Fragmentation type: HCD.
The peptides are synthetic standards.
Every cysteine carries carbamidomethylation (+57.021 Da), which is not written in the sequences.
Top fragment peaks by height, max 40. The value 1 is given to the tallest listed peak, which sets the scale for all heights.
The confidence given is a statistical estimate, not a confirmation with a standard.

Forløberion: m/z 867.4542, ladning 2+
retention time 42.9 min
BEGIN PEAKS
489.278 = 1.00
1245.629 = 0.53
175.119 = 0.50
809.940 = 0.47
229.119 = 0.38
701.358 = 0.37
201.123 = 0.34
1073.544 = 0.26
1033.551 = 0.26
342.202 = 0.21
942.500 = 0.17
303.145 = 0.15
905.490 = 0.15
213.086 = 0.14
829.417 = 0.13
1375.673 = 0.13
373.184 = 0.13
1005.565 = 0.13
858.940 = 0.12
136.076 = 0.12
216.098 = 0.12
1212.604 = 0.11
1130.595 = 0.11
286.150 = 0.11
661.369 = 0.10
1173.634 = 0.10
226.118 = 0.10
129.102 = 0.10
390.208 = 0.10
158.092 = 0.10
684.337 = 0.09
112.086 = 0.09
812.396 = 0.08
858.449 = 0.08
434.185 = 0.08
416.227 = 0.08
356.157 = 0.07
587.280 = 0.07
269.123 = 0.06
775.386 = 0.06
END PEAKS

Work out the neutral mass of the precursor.
Neutral mass: 1732.894 Da; formula: (m/z − 1.00728) × 2.

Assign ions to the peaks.
| m/z | ion |
|---|---|
| 175.119 | y1 |
| 390.208 | y3 |
| 489.278 | y4 |
| 701.358 | y6 |
| 829.417 | y7 |
| 942.500 | y8 |
| 1073.544 | y9 |
| 809.940 | y13(2+) |
| 229.119 | b2 |
| 342.202 | b3 |
| 661.369 | b5 |
| 905.490 | b7 |
| 1033.551 | b8 |
| 1130.595 | b9 |
| 1245.629 | b10 |
| 158.092 | y1-17 |
| 286.150 | y2-17 |
| 373.184 | y3-17 |
| 587.280 | y5-17 |
| 684.337 | y6-17 |
| 812.396 | y7-17 |
| 1212.604 | y10-17 |
| 1375.673 | y11-17 |
| 775.386 | b6-17 |
| 201.123 | a2 |
| 858.449 | precursor-18(2+) |
| 858.940 | precursor-17(2+) |
| 213.086 | int PD |
| 216.098 | int SQ |
| 226.118 | int QP |
| 112.086 | Imm-R-17 |
| 136.076 | Imm-Y |

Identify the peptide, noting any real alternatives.
DLIYRMLQPDVSQR - 99%

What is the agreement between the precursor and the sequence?
Against the calculated m/z of 867.4538, the error is +0.5 ppm.